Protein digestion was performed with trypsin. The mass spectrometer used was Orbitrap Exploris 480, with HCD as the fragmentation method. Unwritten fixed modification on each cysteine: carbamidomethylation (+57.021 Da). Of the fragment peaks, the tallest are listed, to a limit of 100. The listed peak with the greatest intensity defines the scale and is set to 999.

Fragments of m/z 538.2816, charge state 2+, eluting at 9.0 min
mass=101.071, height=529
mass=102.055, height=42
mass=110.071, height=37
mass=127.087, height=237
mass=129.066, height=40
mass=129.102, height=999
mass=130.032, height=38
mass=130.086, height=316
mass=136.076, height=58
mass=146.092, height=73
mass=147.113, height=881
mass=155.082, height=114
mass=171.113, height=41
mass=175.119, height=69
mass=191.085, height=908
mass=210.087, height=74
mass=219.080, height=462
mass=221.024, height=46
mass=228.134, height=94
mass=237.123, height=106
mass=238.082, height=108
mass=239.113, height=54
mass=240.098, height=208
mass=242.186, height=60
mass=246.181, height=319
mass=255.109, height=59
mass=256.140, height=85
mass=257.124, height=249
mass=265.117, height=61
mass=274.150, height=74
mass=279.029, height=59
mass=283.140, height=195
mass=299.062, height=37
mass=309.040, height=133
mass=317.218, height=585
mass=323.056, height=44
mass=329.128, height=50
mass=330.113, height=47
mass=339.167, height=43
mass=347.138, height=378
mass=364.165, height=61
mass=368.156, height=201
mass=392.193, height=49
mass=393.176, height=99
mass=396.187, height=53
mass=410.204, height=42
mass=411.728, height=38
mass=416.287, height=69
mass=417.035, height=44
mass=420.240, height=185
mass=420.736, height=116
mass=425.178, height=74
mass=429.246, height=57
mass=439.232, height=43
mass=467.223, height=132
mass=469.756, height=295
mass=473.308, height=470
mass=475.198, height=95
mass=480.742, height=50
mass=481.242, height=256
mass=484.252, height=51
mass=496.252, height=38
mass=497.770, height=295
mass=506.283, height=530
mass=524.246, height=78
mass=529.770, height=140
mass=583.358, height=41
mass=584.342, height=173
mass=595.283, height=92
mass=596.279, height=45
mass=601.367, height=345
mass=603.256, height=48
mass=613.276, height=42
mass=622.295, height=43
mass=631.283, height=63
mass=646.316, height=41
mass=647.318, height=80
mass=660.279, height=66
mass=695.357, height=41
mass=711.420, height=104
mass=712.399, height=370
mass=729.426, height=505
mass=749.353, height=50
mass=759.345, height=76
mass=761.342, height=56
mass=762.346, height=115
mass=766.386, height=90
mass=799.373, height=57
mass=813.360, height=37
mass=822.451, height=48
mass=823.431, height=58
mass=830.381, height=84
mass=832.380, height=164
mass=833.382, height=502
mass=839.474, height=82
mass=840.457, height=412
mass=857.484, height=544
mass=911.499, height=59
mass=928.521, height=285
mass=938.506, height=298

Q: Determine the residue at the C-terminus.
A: Residue: lysine (K).

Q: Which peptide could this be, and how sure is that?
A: M[Oxidation]AQQQGVAVK
How sure: confident

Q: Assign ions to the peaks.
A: 101.071 Q immonium; 129.102 y1-H2O; 130.086 y1-NH3; 147.113 y1; 155.082 b2-CH4SO; 171.113 int. VA; 191.085 a2; 219.080 b2; 228.134 int. GVA; 246.181 y2; 257.124 int. QQ; 283.140 b3-CH4SO; 317.218 y3; 329.128 b3-H2O; 330.113 b3-NH3; 347.138 b3; 416.287 y4; 420.736 y8-NH3++; 429.246 y8++; 473.308 y5; 475.198 b4; 506.283 parent-CH4SO++; 529.770 parent-NH3++; 584.342 y6-NH3; 596.279 b6-CH4SO; 601.367 y6; 603.256 b5; 660.279 b6; 712.399 y7-NH3; 729.426 y7; 759.345 b7; 766.386 b8-CH4SO; 813.360 b8-NH3; 830.381 b8; 840.457 y8-NH3; 857.484 y8; 911.499 y9-NH3; 928.521 y9

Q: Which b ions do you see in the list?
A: b2, b3, b4, b5, b6, b7 and b8.